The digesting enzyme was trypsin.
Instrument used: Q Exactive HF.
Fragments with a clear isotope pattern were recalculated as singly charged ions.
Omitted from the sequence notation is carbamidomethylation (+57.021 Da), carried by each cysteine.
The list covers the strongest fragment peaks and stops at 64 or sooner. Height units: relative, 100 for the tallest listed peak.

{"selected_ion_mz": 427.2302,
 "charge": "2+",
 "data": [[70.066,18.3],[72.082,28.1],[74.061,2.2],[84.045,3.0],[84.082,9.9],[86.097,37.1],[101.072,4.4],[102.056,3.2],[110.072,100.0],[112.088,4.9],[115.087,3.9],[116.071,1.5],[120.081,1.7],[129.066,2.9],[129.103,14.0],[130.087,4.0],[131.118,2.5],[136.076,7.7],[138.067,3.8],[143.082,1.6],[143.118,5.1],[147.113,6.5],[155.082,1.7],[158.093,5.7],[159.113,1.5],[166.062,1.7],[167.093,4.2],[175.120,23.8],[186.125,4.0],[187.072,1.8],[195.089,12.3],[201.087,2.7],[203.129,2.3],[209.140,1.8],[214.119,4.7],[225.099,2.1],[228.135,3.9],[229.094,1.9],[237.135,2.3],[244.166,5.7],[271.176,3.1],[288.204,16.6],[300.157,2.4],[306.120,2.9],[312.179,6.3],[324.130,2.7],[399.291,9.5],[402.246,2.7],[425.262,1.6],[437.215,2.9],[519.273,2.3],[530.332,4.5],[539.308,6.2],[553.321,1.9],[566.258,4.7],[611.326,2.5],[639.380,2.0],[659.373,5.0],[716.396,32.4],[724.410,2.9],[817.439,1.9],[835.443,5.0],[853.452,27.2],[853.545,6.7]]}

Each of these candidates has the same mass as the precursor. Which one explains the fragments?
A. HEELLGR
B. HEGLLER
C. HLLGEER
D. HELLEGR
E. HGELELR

Option E, HGELELR.

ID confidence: almost certain, 99%
Annotation:
84.045,imm(E-H2O)
86.097,imm(L/I)
102.056,imm(E)
110.072,imm(H)
112.088,imm(R-NH3)
158.093,y(1)-NH3
167.093,a(2)
175.120,y(1)
187.072,internal-GE
195.089,b(2)
271.176,y(2)-NH3
288.204,y(2)
300.157,internal-GEL
306.120,b(3)-H2O
324.130,b(3)
437.215,b(4)
530.332,y(4)
566.258,b(5)
659.373,y(5)
716.396,y(6)
853.452,p